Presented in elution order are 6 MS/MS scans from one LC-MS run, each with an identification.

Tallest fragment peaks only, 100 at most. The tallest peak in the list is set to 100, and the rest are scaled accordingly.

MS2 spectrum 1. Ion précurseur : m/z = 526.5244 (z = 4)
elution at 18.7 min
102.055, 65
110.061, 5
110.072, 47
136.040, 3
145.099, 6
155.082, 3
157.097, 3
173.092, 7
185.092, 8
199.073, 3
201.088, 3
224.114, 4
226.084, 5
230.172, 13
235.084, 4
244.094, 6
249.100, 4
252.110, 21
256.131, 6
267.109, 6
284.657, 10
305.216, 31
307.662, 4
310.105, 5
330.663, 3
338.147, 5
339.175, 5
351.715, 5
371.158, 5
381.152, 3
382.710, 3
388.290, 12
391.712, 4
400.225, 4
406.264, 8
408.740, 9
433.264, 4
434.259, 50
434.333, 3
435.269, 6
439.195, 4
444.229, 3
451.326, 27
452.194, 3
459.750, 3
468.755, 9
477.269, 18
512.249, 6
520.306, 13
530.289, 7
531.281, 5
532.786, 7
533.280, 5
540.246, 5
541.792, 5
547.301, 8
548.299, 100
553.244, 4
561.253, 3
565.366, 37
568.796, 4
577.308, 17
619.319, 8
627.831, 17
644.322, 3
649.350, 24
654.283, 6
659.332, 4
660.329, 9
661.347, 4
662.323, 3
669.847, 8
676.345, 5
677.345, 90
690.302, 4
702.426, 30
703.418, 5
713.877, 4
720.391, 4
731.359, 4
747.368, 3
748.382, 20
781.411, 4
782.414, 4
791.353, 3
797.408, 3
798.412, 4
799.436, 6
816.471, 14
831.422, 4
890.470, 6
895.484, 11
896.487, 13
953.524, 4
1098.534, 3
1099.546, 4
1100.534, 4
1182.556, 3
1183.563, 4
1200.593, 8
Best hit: (+304.21)-ENEATTAEHNHNK(+304.21)
Est. probability: 99%
Monoisotopic mass: 2102.0638 Da | Error: +2.2 ppm | Matched intensity: 76% | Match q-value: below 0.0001
Assignments: y1 +K(+304.21) (451.326) | y2 +N (565.366) | y3 +H (702.426) | y3++ (351.715) | y4 +N (816.471) | y4++ (408.740) | y5 +H (953.524) | y5++ (477.269) | y6++ +E (541.792) | y7++ +A (577.308) | y8++ +T (627.831) | y10++ +AT (713.877) | b1 +(+304.21)-E (434.259) | b2 +N (548.299) | b3 +E (677.345) | b4 +A (748.382) | b9++ (644.322) | y4-NH3 (799.436) | y4-NH3++ (400.225) | y5-NH3++ (468.755) | y6-H2O++ (532.786) | y6-NH3++ (533.280) | y7-NH3++ (568.796) | y8-NH3++ (619.319) | y9-NH3++ (669.847) | b2-H2O (530.289) | b2-NH3 (531.281) | b3-H2O (659.332) | b4-NH3 (731.359) | b5-H2O (831.422) | a1 (406.264) | a2 (520.306) | a3 (649.350) | a4 (720.391) | internal AT-CO (145.099) | internal AT-H2O (155.082) | internal AT (173.092) | internal EA (201.088) | internal HN-CO (224.114) | internal NE-H2O (226.084) | internal NE (244.094) | internal EH-H2O (249.100) | internal HN (252.110) | internal EH (267.109) | internal AEH (338.147) | internal EHN (381.152) | internal TAEH (439.195) | internal AEHN (452.194) | immonium E (102.055) | immonium H (110.072) | whole tag (305.216)

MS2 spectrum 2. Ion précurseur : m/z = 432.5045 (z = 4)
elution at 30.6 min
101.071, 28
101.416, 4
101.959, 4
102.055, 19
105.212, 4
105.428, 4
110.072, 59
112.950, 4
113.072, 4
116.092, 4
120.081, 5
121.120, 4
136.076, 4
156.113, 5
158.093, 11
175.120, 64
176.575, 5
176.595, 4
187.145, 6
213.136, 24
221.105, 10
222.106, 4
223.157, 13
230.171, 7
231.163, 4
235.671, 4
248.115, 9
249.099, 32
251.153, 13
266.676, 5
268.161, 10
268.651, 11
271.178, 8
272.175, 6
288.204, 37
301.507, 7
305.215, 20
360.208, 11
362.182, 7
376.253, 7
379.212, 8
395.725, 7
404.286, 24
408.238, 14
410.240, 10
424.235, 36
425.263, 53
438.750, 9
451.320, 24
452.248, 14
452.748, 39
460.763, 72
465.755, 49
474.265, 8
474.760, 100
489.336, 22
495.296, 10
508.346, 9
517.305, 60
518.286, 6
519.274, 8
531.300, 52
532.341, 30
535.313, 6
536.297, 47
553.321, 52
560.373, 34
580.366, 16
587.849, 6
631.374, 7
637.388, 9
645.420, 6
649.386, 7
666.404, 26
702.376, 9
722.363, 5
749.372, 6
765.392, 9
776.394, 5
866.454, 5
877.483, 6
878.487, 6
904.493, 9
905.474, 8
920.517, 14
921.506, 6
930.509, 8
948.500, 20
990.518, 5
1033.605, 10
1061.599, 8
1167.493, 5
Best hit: (+304.21)-REEAGTLLQHLR
Est. probability: 99%
Monoisotopic mass: 1725.9811 Da | Error: +4.5 ppm | Matched intensity: 56% | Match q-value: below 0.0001
Assignments: y1 +R (175.120) | y2 +L (288.204) | y3 +H (425.263) | y3++ (213.136) | y4 +Q (553.321) | y5 +L (666.404) | b1++ +(+304.21)-R (231.163) | b3++ +EE (360.208) | b4++ +A (395.725) | b5++ +G (424.235) | b6 +T (948.500) | b6++ (474.760) | b7 +L (1061.599) | b7++ (531.300) | b8++ +L (587.849) | y1-NH3 (158.093) | y2-NH3 (271.178) | y3-NH3 (408.238) | y4-H2O (535.313) | y4-NH3 (536.297) | y4-NH3++ (268.651) | y5-NH3 (649.386) | b3-NH3 (702.376) | b6-H2O (930.509) | b6-H2O++ (465.755) | a6 (920.517) | a7 (1033.605) | internal HL-CO (223.157) | internal HL (251.153) | internal LQH (379.212) | immonium Q (101.071) | immonium E (102.055) | immonium H (110.072) | whole tag (305.215)

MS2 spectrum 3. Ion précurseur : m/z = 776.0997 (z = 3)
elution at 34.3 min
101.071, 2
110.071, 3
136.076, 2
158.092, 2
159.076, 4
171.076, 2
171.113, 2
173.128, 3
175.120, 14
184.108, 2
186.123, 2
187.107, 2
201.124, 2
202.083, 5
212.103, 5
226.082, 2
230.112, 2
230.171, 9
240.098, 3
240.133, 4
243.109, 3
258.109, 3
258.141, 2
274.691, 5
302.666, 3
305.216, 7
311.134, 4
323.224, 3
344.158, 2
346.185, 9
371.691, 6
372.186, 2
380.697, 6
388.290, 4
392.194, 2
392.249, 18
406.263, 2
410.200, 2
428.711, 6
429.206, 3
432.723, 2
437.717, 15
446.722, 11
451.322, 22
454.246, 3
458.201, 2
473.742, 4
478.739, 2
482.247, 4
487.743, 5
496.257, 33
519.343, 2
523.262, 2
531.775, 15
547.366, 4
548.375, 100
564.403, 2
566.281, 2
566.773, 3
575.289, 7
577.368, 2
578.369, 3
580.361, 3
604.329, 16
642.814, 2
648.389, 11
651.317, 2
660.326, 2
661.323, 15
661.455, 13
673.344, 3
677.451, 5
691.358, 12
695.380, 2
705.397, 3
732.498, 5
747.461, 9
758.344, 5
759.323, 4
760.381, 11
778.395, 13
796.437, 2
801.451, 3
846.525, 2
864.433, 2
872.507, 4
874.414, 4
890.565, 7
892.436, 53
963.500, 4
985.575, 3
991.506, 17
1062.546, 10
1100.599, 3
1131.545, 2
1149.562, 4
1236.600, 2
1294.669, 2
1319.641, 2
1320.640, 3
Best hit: (+304.21)-SPDSSNVASSTVGTALPK(+304.21)
Est. probability: 99%
Monoisotopic mass: 2325.2673 Da | Error: +4.3 ppm | Matched intensity: 52% | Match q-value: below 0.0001
Assignments: y1 +K(+304.21) (451.322) | y2 +P (548.375) | y2++ (274.691) | y3 +L (661.455) | y4 +A (732.498) | y6 +GT (890.565) | b1 +(+304.21)-S (392.249) | b3 +PD (604.329) | b4 +S (691.358) | b5 +S (778.395) | b6 +N (892.436) | b7 +V (991.506) | b8 +A (1062.546) | b10 +SS (1236.600) | y9-H2O++ (580.361) | b4-H2O (673.344) | b5-H2O (760.381) | b11-H2O (1319.641) | b11-NH3 (1320.640) | internal AS (159.076) | internal VA (171.113) | internal TV-CO (173.128) | internal TV (201.124) | internal SN (202.083) | internal GTA-H2O (212.103) | internal GTA (230.112) | internal SNVA (372.186) | whole tag (305.216)

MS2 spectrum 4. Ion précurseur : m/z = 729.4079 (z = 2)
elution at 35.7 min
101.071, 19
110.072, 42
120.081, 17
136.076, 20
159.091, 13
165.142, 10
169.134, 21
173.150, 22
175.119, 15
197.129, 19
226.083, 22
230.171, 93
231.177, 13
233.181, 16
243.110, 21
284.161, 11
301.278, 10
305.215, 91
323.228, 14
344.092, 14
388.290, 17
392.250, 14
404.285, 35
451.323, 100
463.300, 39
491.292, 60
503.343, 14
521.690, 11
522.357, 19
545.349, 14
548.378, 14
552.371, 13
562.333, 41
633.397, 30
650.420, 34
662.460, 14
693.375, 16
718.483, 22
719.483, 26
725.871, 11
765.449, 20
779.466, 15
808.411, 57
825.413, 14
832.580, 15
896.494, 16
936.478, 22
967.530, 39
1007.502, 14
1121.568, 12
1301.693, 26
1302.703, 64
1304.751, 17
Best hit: (+304.21)-WAMDQAK(+304.21)
Est. probability: 99%
Monoisotopic mass: 1456.7994 Da | Error: +1.3 ppm | Matched intensity: 46% | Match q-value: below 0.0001
Assignments: y1 +K(+304.21) (451.323) | y2 +A (522.357) | y3 +Q (650.420) | y4 +D (765.449) | y5 +M (896.494) | y6 +A (967.530) | b1 +(+304.21)-W (491.292) | b2 +A (562.333) | b3 +M (693.375) | b4 +D (808.411) | b5 +Q (936.478) | b6 +A (1007.502) | y3-NH3 (633.397) | a1 (463.300) | immonium Q (101.071) | immonium W (159.091) | whole tag (305.215)

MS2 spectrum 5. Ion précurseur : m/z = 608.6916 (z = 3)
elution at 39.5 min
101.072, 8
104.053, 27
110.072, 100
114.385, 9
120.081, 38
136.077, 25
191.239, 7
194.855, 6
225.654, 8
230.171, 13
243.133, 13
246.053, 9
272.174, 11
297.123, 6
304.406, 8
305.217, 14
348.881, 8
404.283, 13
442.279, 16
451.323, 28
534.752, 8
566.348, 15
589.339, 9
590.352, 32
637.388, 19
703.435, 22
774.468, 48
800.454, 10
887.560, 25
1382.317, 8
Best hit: (+304.21)-VADIALHYADK(+304.21)
Est. probability: 99%
Monoisotopic mass: 1823.0438 Da | Error: +5.0 ppm | Matched intensity: 62% | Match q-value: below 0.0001
Assignments: y1 +K(+304.21) (451.323) | y2 +D (566.348) | y3 +A (637.388) | y4 +Y (800.454) | b1 +(+304.21)-V (404.283) | b3 +AD (590.352) | b4 +I (703.435) | b5 +A (774.468) | b6 +L (887.560) | immonium H (110.072) | immonium Y (136.077) | whole tag (305.217)

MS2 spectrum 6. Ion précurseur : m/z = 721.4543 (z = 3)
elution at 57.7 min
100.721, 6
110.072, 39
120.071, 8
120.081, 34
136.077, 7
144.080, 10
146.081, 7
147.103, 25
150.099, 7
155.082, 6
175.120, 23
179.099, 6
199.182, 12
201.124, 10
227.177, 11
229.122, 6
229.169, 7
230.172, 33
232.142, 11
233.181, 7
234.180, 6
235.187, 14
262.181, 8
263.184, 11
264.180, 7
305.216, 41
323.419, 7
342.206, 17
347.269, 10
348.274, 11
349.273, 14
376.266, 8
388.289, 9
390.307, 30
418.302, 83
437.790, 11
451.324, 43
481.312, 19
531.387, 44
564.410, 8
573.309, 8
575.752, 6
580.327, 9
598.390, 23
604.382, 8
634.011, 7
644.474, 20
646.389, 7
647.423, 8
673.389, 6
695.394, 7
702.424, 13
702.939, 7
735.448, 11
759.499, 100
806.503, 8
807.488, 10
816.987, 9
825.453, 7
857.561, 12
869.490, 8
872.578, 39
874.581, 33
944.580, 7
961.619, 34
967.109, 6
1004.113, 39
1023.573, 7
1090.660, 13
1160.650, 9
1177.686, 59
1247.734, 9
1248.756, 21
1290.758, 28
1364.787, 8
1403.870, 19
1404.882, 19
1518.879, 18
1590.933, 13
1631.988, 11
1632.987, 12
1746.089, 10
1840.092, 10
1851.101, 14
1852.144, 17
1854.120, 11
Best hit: (+304.21)-IILDLISESPIK(+304.21)GR
Est. probability: 99%
Monoisotopic mass: 2161.3331 Da | Error: +3.7 ppm | Matched intensity: 55% | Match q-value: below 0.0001
Assignments: y1 +R (175.120) | y2 +G (232.142) | y5 +PIK(+304.21) (874.581) | y5++ (437.790) | y6 +S (961.619) | y6++ (481.312) | y7 +E (1090.660) | y8 +S (1177.686) | y9 +I (1290.758) | y10 +L (1403.870) | y10++ (702.424) | y11 +D (1518.879) | y12 +L (1631.988) | b1 +(+304.21)-I (418.302) | b2 +I (531.387) | b3 +L (644.474) | b4 +D (759.499) | b5 +L (872.578) | y3-NH3 (647.423) | y5-NH3 (857.561) | y6-NH3 (944.580) | y8-NH3 (1160.650) | y12-H2O++ (807.488) | a1 (390.307) | internal IL-CO (199.182) | internal IS (201.124) | internal IL (227.177) | internal LD (229.122) | internal ILD (342.206) | whole tag (305.216) | y10 isotope (1404.882) | y12 isotope (1632.987)

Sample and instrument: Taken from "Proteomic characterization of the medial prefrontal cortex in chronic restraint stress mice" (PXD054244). Sample source (organism): Mus musculus. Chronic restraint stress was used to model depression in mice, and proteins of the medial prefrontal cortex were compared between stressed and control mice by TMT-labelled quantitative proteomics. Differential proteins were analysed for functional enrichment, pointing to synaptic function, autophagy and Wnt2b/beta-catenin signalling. Conditions of this sample: material: medial prefrontal cortex. The enzyme used for digestion was trypsin. Tandem mass spectra were obtained on Orbitrap Fusion Lumos.